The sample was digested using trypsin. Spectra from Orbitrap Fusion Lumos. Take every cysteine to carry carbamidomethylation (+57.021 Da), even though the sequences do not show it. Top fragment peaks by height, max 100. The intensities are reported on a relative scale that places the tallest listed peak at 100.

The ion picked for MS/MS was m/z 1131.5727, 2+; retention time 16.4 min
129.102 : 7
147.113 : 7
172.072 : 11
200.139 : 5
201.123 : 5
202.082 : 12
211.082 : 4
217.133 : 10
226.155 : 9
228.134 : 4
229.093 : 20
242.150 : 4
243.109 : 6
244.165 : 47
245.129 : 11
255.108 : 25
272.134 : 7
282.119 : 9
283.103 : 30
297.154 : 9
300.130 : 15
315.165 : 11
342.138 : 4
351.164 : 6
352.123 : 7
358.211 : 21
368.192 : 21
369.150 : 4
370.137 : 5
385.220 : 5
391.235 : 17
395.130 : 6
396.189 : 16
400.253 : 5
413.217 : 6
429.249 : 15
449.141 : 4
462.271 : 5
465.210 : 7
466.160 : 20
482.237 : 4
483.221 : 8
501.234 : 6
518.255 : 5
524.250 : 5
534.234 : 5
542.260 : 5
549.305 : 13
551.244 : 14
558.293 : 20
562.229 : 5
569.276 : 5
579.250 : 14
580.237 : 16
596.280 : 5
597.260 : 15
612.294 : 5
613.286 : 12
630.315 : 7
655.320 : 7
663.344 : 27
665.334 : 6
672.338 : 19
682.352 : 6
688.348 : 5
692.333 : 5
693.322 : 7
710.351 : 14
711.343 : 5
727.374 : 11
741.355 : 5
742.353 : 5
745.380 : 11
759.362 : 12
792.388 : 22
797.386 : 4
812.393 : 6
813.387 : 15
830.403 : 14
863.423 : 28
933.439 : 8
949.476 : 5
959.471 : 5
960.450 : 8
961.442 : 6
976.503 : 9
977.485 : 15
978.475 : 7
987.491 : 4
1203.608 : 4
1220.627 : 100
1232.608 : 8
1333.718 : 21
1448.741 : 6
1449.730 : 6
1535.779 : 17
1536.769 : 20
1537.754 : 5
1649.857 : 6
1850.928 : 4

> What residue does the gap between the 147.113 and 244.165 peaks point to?
The residue mass of proline (P) is 97.053, which matches the gap of 97.052.

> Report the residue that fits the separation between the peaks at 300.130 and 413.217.
Measured gap 113.087 versus residue mass 113.084: a match to leucine or isoleucine (L/I).

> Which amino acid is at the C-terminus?
That is lysine (K).

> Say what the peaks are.
1220.627 -> y11, 244.165 -> y2, 283.103 -> b4-NH3, 863.423 -> y8, 663.344 -> y6, 792.388 -> y7, 358.211 -> int. LPF, 1333.718 -> y12, 1536.769 -> y14 13C, 558.293 -> int. PFLAE, 229.093 -> b3, 672.338 -> int. PFLAEN, 391.235 -> y3, 1535.779 -> y14, 396.189 -> b5-NH3, 429.249 -> int. PFLA, 300.130 -> b4, 597.260 -> b7-NH3, 710.351 -> b8-NH3, 549.305 -> y5, 202.082 -> int. SN, 315.165 -> int. LSN, 727.374 -> b8, 245.129 -> int. PF, 172.072 -> b2, 217.133 -> int. PF-CO, 297.154 -> int. LSN-H2O, 282.119 -> b4-H2O, 976.503 -> y9, 226.155 -> y2-H2O, 483.221 -> b6-NH3, 147.113 -> y1, 272.134 -> a4, 129.102 -> y1-H2O, 413.217 -> b5, 1448.741 -> y13, 243.109 -> int. NGA, 596.280 -> b7-H2O, 385.220 -> a5, 462.271 -> y4, 201.123 -> int. LS, 959.471 -> y9-NH3, 200.139 -> int. NI-CO, 211.082 -> b3-H2O, 482.237 -> b6-H2O, 228.134 -> int. NI, 242.150 -> int. GAL, 1203.608 -> y11-NH3, 797.386 -> b9-NH3

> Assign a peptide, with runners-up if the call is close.
GNGALSNISDLPFLAENSAFPK, almost certain

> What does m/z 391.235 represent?
That peak, m/z 391.235, is y3: the last 3 residues (FPK), charge 1+.

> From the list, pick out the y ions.
y1, y2, y3, y4, y5, y6, y7, y8, y9, y11, y12, y13 and y14.

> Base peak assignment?
Peak at m/z 1220.627, assigned y11: the last 11 residues (PFLAENSAFPK), charge 1+.

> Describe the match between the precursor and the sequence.
The expected m/z is 1131.5737, making the error -0.9 ppm.